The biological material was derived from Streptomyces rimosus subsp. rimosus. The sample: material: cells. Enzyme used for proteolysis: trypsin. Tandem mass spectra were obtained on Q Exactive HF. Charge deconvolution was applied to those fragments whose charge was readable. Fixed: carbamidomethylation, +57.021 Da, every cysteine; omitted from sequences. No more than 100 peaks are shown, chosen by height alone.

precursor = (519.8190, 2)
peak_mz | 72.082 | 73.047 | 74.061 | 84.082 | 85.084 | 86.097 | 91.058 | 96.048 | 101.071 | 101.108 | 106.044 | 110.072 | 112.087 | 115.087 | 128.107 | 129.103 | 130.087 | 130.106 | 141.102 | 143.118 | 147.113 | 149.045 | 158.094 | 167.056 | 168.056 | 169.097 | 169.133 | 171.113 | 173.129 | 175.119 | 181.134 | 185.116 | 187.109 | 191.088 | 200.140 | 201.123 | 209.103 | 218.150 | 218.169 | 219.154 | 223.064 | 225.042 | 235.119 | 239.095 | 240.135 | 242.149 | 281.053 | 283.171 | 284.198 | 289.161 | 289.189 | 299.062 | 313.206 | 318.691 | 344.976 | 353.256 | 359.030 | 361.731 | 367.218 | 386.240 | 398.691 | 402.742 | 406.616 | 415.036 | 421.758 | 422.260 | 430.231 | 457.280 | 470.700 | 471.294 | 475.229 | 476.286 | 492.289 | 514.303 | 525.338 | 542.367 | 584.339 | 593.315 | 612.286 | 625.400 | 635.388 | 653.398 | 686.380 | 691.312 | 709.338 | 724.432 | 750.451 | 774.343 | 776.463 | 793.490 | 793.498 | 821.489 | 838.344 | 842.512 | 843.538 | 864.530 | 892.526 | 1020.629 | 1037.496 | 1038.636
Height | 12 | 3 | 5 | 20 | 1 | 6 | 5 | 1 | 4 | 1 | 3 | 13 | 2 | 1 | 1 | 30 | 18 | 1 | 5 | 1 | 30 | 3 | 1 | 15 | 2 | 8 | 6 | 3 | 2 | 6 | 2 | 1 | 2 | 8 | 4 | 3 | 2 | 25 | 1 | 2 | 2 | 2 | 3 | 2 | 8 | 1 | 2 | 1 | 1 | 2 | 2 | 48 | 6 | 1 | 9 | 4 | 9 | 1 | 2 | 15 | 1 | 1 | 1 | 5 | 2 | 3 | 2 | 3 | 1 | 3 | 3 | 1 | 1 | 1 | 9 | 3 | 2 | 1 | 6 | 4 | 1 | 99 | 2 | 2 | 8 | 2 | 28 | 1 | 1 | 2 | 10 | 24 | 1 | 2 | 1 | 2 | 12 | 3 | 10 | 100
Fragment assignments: nothing assigned
Possible peptides: unassigned
Precursor neutral mass: 1037.623 Da